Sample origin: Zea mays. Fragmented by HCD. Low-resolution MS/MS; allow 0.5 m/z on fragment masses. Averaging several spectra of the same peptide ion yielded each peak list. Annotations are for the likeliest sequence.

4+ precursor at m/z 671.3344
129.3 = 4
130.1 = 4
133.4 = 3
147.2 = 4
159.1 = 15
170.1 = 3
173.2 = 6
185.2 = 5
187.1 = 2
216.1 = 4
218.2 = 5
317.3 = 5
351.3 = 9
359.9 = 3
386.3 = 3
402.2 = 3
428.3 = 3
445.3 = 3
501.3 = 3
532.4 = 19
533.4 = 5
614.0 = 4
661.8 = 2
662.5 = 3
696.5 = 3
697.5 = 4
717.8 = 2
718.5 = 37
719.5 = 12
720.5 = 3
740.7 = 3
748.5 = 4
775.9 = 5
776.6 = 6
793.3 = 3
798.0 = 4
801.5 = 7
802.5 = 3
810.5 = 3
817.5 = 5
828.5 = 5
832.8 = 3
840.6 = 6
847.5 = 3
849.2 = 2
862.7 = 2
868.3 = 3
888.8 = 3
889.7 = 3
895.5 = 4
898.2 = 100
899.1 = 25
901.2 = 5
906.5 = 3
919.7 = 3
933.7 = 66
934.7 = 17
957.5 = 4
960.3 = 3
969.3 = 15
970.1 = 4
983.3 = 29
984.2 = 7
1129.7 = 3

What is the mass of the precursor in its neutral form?
First m/z − 1.00728, then × 4: 2681.308 Da.

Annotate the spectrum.
b(15)^2+: 898.2
b(16)^2+: 933.7
y(6): 718.5
b(17)^2+: 983.3
y(5): 532.4
imm W: 159.1
y(6) 13C: 719.5
b(7): 801.5
a(2): 173.2
b(13)^2+: 775.9
y(5) 13C: 533.4
y(7): 817.5
y(3): 317.3
y(2): 218.2
y(1): 147.2
y(4): 445.3
b(7) 13C: 802.5
y(4)-NH3: 428.3

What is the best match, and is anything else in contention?
SIDRAEEFAFRVEEDAVWSQVAK, firm, 99%

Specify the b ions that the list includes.
b7, b13, b15, b16 and b17.

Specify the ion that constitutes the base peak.
That's b(15)^2+ at m/z 898.2, in other words the first 15 residues (SIDRAEEFAFRVEED), charge 2+.

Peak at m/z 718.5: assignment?
m/z 718.5 is due to y(6), that is, the last 6 residues (WSQVAK), charge 1+.

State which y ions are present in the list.
y1, y2, y3, y4, y5, y6 and y7.